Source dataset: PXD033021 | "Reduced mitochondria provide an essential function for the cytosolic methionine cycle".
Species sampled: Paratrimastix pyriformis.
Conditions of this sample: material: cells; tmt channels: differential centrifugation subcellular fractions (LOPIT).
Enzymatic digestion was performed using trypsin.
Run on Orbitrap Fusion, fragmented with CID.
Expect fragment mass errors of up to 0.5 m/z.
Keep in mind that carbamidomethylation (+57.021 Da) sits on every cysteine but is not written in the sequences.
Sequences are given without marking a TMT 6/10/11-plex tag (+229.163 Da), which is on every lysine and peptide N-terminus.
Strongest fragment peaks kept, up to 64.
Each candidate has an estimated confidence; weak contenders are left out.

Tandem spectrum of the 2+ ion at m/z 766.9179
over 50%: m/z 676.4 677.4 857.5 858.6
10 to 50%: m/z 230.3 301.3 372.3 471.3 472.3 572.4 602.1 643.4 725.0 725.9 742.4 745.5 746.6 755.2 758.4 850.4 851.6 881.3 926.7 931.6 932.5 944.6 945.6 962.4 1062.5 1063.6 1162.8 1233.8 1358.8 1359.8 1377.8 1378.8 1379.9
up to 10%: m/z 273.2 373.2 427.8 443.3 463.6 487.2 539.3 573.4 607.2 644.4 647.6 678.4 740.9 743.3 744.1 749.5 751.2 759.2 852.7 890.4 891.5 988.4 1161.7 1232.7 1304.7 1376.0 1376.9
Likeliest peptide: AAVTAVDSWLDR (99%)
PTMs: only the fixed ones
Elemental formula: C65[13C]4H110N17[15N]O21
Error: +1.0 ppm
Intensity explained: 39%
Cleavages seen: 9 of 11
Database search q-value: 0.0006
Taxon: Paratrimastix pyriformis
Order taken from the database: W9-D11
Peaks accounted for:
676.4  y5
890.4  y7
1062.5  y9
1161.7  y10
1232.7  y11
301.3  b1
372.3  b2
471.3  b3
572.4  b4
643.4  b5
742.4  b6
857.5  b7
944.6  b8
1358.8  b11
443.3  a3
758.4  p-H2O 2+
373.2  b2 isotope
573.4  b4 isotope
644.4  b5 isotope
743.3  b6 isotope